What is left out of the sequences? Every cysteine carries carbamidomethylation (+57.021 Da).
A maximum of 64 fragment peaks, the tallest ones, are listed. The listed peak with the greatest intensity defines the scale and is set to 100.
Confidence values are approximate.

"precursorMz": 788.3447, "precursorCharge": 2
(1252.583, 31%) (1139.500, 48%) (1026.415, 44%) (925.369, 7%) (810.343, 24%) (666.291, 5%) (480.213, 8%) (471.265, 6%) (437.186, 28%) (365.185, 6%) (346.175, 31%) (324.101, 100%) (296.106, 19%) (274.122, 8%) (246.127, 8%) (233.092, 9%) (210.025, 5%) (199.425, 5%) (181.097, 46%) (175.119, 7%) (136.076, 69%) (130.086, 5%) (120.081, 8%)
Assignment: YCILTDGSWDMSK
Estimated confidence: 99%
Formula: C68H102N16O23S2; Monoisotopic mass: 1574.6745 Da; Precursor error: +0.2 ppm; Matched intensity: 78%; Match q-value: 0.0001; Source protein: 3'-5' exoribonuclease 1 (Eri1, Q7TMF2); Location: 221-233; Measured neutral mass: 1574.675 Da; Order taken from the database: Y1-C2, G7-S8, M11-K13
Interpreted peaks: y1-NH3 = 130.09 | imm. Y = 136.08 | internal CI-CO = 246.13 | internal CI = 274.12 | a2 = 296.11 | b2 = 324.10 | y3 = 365.19 | b3 = 437.19 | y4 = 480.21 | y5 = 666.29 | y7 = 810.34 | y8 = 925.37 | y9 = 1026.42 | y10 = 1139.50 | y11 = 1252.58

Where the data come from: The material is from Mus musculus. Experimental condition: strain: mHippoE-2; material: hippocampal cell line lysate; extract: RNA pulldown, streptavidin-agarose, biotin elution. The digestion used trypsin. The mass spectrometer used for acquisition was Q Exactive HF.